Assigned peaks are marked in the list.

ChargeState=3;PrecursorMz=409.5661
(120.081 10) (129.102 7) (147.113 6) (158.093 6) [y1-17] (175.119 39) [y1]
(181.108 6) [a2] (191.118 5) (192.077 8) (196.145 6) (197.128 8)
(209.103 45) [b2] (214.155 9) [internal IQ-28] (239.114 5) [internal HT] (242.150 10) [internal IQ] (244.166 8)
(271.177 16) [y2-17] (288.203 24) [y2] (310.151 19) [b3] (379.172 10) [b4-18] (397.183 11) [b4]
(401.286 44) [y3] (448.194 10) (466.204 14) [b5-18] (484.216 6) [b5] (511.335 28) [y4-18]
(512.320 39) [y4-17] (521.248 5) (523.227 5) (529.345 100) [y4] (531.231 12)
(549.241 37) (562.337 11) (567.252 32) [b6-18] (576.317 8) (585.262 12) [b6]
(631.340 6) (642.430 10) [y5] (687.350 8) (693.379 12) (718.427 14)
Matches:
1. AHTSSTIQILR, confident
Explained intensity: 72%; Bond coverage: 9 of 10; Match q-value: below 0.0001; Observed mass: 1225.676 Da; Order taken from the database: A1-H2

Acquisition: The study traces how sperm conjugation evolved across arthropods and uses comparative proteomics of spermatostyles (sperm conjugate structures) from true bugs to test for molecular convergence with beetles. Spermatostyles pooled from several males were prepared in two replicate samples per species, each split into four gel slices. Conditions of this sample: organism: Cuerna striata; material: spermatostyles (pooled from several males); extract: SDS-PAGE gel slice, in-gel tryptic digest; fraction: gel slice 3. Digested with trypsin. Instrument for these spectra: Orbitrap Fusion Lumos.